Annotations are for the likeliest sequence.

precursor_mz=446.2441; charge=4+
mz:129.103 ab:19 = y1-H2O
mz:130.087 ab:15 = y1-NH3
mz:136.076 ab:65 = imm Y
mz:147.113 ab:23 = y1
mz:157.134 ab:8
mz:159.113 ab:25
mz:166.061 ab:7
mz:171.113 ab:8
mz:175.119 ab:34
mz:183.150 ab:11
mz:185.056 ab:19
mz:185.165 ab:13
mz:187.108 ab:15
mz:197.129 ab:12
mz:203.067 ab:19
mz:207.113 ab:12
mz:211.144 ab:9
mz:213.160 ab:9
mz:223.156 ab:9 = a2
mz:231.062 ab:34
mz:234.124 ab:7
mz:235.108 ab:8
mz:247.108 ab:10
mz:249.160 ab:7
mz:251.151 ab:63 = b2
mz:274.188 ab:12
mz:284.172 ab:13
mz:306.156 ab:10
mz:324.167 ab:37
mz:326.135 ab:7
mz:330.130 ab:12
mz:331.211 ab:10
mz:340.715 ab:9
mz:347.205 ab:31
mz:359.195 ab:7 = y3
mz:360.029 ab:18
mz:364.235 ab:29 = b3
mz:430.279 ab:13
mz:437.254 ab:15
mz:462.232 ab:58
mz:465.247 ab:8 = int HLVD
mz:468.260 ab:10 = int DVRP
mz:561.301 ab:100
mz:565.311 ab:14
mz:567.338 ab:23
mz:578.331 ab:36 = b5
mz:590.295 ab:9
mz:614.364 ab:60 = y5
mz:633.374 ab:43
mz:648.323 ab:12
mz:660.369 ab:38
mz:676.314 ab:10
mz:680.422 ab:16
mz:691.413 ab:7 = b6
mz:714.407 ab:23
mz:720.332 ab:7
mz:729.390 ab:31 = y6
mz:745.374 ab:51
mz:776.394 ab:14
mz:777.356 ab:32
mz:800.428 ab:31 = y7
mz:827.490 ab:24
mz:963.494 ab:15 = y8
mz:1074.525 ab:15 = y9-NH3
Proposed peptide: LHLVDLQYADVRPDK
Probability correct: 99%
Modifications: none
Molecular formula: C80H128N22O24
Theoretical neutral mass: 1780.9472 Da
Precursor error: +0.1 ppm
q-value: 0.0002
Source protein: Depupylase (dop, A0ABY3ZA86)
Position in protein: 387-401
Measured neutral mass: 1780.947 Da
Stretches of unproven order: L1-H2, V4-D5, V11-R12, P13-D14

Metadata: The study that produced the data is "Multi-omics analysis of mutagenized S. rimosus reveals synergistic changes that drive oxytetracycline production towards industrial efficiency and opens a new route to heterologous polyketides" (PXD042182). The sample was obtained from Streptomyces rimosus subsp. rimosus. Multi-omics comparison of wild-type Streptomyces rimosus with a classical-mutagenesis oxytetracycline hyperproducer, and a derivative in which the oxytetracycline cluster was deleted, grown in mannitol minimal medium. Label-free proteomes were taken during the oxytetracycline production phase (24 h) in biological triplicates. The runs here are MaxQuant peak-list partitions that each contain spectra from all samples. Recorded for this sample: material: cells. Cleavage enzyme: trypsin. Tandem mass spectra were obtained on Q Exactive HF. Fragments with a clear isotope pattern were recalculated as singly charged ions.